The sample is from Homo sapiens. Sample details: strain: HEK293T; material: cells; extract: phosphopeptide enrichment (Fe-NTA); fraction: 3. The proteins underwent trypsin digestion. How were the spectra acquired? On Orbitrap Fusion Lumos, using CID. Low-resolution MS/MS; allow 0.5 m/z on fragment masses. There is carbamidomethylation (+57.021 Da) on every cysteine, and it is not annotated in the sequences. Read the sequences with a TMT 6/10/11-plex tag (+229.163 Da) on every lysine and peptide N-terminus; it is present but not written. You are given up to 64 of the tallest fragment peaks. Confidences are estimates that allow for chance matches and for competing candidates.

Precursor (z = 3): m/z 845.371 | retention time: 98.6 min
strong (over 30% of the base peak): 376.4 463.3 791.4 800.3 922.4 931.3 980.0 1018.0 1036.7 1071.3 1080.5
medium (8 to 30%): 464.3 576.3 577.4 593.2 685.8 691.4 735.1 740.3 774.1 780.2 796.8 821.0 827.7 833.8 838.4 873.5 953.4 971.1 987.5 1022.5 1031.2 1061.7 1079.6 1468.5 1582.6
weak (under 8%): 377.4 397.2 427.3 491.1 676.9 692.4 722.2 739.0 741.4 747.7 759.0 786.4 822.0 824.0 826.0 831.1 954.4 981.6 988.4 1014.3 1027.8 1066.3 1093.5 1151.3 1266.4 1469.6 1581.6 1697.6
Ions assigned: 376.4: y1+, 377.4: y1+ iso1, 397.2: b1+, 463.3: y2+, 464.3: y2+ iso1, 576.3: y3+, 577.4: y3+ iso1, 593.2: b3+, 685.8: b10-H3PO4++, 691.4: y4+, 735.1: b10++, 740.3: b4+, 741.4: b4+ iso1, 791.4: b11++, 800.3: b12-H3PO4++, 838.4: y5+, 873.5: b13-H3PO4++, 922.4: b13++, 931.3: b14-H3PO4++, 953.4: y6+, 954.4: y6+ iso1, 971.1: b14-H2O++ or y14++, 980.0: b14++, 987.5: b15-H3PO4++, 1031.2: b16-H3PO4++, 1036.7: b15++, 1071.3: b16-H2O++ or b16-NH3++, 1151.3: b7+, 1266.4: b8+, 1468.5: b10+, 1469.6: b10+ iso1, 1581.6: b11+, 1582.6: b11+ iso1
Peptide: S[Phospho]PVFS[Phospho]DEDSDLDFDISK
Estimated probability: 0.80
Alternative assignments: S[Phospho]PVFSDEDS[Phospho]DLDFDISK - 0.20
Source protein: U3 small nucleolar ribonucleoprotein protein MPP10 (MPHOSPH10, O00566); Position in protein: 163-179